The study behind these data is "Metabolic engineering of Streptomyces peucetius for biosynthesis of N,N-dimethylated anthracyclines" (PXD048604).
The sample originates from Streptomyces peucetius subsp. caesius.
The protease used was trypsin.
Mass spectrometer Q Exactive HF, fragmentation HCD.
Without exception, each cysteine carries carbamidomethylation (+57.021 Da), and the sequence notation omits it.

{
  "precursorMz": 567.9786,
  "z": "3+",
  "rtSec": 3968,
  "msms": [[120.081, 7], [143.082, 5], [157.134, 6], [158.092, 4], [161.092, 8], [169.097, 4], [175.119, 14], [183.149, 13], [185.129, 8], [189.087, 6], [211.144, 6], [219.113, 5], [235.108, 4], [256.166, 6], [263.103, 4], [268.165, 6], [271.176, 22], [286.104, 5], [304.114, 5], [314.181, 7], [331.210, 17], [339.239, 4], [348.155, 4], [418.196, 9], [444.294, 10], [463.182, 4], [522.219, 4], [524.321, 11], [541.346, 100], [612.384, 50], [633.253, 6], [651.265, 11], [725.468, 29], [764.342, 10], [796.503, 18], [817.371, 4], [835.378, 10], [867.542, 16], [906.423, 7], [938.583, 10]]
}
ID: TSDFAEIAAALAPIGVR
Confidence in the match: very high
Other candidates: none found
Molecular formula: C76H124N20O24; Calculated mass: 1700.9097 Da; Precursor mass error: +2.5 ppm; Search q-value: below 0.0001; Order taken from the database: T1-S2, F4-A5, G15-V16
Assignments:
- 175.119: y1 +R
- 331.210: y3 +GV
- 444.294: y4 +I
- 541.346: y5 +P
- 271.176: y5(2+)
- 612.384: y6 +A
- 725.468: y7 +L
- 796.503: y8 +A
- 867.542: y9 +A
- 938.583: y10 +A
- 189.087: b2 +TS
- 304.114: b3 +D
- 522.219: b5 +FA
- 651.265: b6 +E
- 764.342: b7 +I
- 835.378: b8 +A
- 906.423: b9 +A
- 158.092: y1-NH3
- 314.181: y3-NH3
- 524.321: y5-NH3
- 286.104: b3-H2O
- 633.253: b6-H2O
- 817.371: b8-H2O
- 161.092: a2
- 143.082: internal AA
- 157.134: internal IA-CO
- 169.097: internal AP
- 183.149: internal PI-CO
- 185.129: internal IA
- 211.144: internal PI
- 219.113: internal FA
- 235.108: internal DF-CO
- 256.166: internal IAA
- 263.103: internal DF
- 268.165: internal PIG
- 348.155: internal FAE
- 463.182: internal DFAE
- 120.081: imm. F